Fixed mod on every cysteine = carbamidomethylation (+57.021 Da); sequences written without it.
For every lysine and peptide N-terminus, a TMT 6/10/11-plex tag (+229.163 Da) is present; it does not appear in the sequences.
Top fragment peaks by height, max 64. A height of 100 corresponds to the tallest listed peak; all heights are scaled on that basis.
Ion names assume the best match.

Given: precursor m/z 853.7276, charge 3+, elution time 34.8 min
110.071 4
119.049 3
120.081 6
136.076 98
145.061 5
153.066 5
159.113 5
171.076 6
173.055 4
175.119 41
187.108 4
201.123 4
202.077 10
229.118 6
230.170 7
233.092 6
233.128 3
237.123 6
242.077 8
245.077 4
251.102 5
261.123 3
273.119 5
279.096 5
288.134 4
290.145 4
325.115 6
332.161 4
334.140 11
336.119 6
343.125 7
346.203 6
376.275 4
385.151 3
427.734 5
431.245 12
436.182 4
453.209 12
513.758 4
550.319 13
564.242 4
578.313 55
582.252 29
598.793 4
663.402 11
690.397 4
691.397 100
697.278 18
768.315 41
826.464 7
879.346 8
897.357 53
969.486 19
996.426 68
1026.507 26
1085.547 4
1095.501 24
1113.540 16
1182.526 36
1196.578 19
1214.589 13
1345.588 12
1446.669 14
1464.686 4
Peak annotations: 175.119 [y1 +R]; 290.145 [y2 +D]; 453.209 [y3 +Y]; 582.252 [y4 +E]; 697.278 [y5 +D]; 768.315 [y6 +A]; 897.357 [y7 +E]; 996.426 [y8 +V]; 1095.501 [y9 +V]; 1182.526 [y10 +S]; 1345.588 [y11 +Y]; 431.245 [b2 +SN]; 578.313 [b3 +F]; 691.397 [b4 +L]; 969.486 [b6 +YN(deam)]; 1026.507 [b7 +G]; 1113.540 [b8 +S]; 1214.589 [b9 +T]; 1464.686 [b11 +YS]; 273.119 [y2-NH3]; 436.182 [y3-NH3]; 564.242 [y4-H2O]; 879.346 [y7-H2O]; 1196.578 [b9-H2O]; 1446.669 [b11-H2O]; 550.319 [a3]; 663.402 [a4]; 1085.547 [a8]; 145.061 [GS internal]; 159.113 [SV-CO internal]; 173.055 [N(deam)G internal]; 187.108 [SV internal]; 201.123 [VE-CO internal]; 229.118 [VE internal]; 233.092 [YS-H2O internal]; 245.077 [DE internal]; 251.102 [YS internal]; 279.096 [YN(deam) internal]; 336.119 [YN(deam)G internal]; 120.081 [F immonium]; 136.076 [Y immonium]; 230.170 [whole tag]
Peptide matches:
1. SNFLYN(deam)GSTYSVVEADEYDR | 0.99
Chemical formula: C110[13C]4H164N25[15N]O41
Precursor error: -1.6 ppm
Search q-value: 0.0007
Order taken from the database: S1-N2, Y5-N6

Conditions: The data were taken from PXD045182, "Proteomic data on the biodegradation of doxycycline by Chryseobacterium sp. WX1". This sample is of Chryseobacterium sp. P567 origin. The sample: strain: WX1; material: cells; time: 24 h; medium: doxycycline degradation medium. The proteins underwent trypsin digestion. MS instrument: Orbitrap Exploris 480 | fragmentation: HCD.